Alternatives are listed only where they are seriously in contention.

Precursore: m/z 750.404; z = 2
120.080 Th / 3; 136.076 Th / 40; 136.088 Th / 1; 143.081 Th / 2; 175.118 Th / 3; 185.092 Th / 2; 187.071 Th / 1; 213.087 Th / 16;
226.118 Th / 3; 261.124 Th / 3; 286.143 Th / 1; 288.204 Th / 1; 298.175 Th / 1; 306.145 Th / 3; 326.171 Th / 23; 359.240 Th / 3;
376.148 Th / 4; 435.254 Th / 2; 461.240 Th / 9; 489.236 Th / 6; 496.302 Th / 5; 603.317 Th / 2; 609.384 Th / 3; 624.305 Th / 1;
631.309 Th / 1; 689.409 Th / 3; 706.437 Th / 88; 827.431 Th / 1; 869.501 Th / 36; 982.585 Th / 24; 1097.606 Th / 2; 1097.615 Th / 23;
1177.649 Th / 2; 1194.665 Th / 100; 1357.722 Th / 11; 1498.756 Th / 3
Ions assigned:
175.118 y1 +R
288.204 y2 +L
359.240 y3 +A
496.302 y4 +H
609.384 y5 +L
706.437 y6 +P
869.501 y7 +Y
435.254 y7 2+
982.585 y8 +L
1097.606 y9 +D
1194.665 y10 +P
1357.722 y11 +Y
143.081 b2 +AA
306.145 b3 +Y
631.309 b6 +PDL
689.409 y6-NH3
1177.649 y10-NH3
603.317 a6
185.092 int PD-CO
213.087 int PD
261.124 int YP
326.171 int PDL
376.148 int YPD
489.236 int YPDL
136.076 imm(Y)
Candidate: AAYPDLYPLHALR, 0.99
Molecular formula: C71H106N18O18; Theoretical neutral mass: 1498.7932 Da; Explained intensity: 89%; Order not fixed by the main ion series: none

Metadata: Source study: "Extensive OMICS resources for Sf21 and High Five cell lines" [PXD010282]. The study's record names Spodoptera frugiperda and Trichoplusia ni. The sample: strain: High Five; material: cells; extract: tryptic peptides, high pH reversed-phase prefractionated; method: MaxQuant Andromeda peak list, HCD FTMS. The proteins underwent trypsin digestion. Peaks come from MaxQuant's processed lists, in which most multiply charged fragments are given as 1+.